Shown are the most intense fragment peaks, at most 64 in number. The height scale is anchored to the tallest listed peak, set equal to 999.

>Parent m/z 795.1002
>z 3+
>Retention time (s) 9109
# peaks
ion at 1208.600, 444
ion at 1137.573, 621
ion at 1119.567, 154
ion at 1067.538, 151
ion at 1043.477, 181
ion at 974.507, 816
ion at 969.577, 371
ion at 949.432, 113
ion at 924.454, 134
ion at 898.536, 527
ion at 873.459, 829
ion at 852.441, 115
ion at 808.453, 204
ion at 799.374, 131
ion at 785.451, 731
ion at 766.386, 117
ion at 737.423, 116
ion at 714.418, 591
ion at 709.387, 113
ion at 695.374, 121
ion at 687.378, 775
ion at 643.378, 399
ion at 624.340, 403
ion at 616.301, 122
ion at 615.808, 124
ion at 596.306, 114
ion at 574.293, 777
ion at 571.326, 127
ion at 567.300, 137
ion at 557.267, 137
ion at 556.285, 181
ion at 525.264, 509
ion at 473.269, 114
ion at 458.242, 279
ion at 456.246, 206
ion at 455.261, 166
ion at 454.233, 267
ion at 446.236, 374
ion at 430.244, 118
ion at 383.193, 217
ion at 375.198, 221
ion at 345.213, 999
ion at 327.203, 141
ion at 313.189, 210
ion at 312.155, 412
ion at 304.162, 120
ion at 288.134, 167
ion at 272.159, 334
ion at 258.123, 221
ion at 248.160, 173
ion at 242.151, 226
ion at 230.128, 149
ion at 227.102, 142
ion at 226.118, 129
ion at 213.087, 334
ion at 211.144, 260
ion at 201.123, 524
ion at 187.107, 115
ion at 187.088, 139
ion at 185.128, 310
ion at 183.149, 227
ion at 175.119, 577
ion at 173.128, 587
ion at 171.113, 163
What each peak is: 185.128 (b2); 242.151 (int VAA); 248.160 (y2); 312.155 (int PDV); 313.189 (y6-H2O^2); 327.203 (y3-H2O); 345.213 (y3); 383.193 (int PDVA); 455.261 (y4-H2O); 456.246 (y4-NH3); 473.269 (y4); 525.264 (int PDVAAA); 643.378 (y6); 709.387 (b8); 714.418 (y7); 785.451 (y8); 808.453 (b9); 898.536 (y9); 969.577 (y10)
Match: ALPDVAAAVIN[+0.9840]TNYALAAGLQPTK
Confidence in the match: 0.55
Alternative assignments: ALPDVAAAVINTN[+0.9840]YALAAGLQPTK (prob. 0.40)
The doubt is over which residue is modified.
Protein: Lipoprotein (metQ, Q1LDX5)
Taxon: Cupriavidus metallidurans

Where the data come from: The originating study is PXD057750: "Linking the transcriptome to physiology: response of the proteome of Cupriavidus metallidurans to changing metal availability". Source organism: Cupriavidus metallidurans CH34. Recorded for this sample: medium: Tris-buffered mineral salt medium with sodium gluconate. The peptides result from digestion with trypsin. Acquisition details: instrument Orbitrap Exploris 480, fragmentation HCD.